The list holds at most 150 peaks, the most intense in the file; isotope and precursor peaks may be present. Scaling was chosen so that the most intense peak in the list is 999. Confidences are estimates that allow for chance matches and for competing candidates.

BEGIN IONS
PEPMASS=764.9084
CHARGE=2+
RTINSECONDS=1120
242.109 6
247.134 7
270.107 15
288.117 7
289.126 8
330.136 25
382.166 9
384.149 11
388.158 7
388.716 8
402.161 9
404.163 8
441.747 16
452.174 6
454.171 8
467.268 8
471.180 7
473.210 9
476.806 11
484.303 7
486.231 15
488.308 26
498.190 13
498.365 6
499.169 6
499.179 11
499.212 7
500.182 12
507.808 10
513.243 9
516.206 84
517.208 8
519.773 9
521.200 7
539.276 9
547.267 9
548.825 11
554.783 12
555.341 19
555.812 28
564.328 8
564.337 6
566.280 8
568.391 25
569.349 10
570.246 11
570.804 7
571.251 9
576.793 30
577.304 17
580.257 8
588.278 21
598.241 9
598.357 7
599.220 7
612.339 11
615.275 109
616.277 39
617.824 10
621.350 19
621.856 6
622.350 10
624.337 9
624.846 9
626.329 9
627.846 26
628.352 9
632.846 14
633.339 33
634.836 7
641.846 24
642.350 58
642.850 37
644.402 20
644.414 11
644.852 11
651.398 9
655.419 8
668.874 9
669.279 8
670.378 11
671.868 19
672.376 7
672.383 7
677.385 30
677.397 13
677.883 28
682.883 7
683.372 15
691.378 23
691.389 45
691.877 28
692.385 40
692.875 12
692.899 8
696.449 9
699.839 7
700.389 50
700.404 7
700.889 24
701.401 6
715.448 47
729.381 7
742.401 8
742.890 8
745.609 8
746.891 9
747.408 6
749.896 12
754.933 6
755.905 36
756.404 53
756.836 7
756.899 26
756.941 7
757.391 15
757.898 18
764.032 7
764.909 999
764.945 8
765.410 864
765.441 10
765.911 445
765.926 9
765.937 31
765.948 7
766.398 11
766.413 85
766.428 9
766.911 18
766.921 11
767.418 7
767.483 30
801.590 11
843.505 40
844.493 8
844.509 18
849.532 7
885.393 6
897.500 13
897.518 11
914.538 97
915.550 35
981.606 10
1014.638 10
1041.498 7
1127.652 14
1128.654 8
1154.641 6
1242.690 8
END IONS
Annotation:
488.308,y4
644.414,y5 +R
715.448,y6 +A
843.505,y7 +Q
914.538,y8 +A
1127.652,y10 +NV
564.328,y10^2
621.350,y11^2 +N
671.868,y12^2 +T
700.389,y13^2 +G
288.117,b3 +[+42.0106]-SGT
402.161,b4 +N
516.206,b5 +N
615.275,b6 +V
885.393,b9 +AQA
1041.498,b10 +R
641.846,b12^2 +KL
691.378,b13^2 +V
897.518,y8-17
555.812,y10-17^2
612.339,y11-18^2
691.877,y13-17^2
270.107,b3-18
384.149,b4-18
498.190,b5-18
499.179,b5-17
598.241,b6-17
669.279,b7-17
576.793,b11-17^2
632.846,b12-18^2
633.339,b12-17^2
755.905,prec-18^2
756.404,prec-17^2
764.909,prec^2
517.208,b5 isotope
616.277,b6 isotope
621.856,y11^2 isotope
672.376,y12^2 isotope
692.385,y13-17^2 isotope
700.889,y13^2 isotope
756.899,prec-17^2 isotope
765.410,prec^2 isotope
765.911,prec^2 2nd isotope
844.509,y7 isotope
1128.654,y10 isotope
Proposed sequence: [+42.0106]-SGTNNVAQARKLVE
Match confidence: confident, 99%
Mods: acetylation on the N-terminus; Chemical formula: C63H109N21O23; Error: +1.1 ppm; Explained intensity: 72%; Source protein: Guanine nucleotide-binding protein G(I)/G(S)/G(O) subunit gamma-7 (Gng7, Q61016); Protein positions: 2-15; Order taken from the database: K11-L12

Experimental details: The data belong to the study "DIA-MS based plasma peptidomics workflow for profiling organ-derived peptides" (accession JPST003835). Species of origin: Mus musculus. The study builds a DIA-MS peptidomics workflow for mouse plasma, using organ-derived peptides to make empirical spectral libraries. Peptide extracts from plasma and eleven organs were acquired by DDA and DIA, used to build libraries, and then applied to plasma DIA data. Experimental condition: material: cerebellum; extract: endogenous peptide extract. Digestion protocol: none (no protease). The data come from timsTOF HT.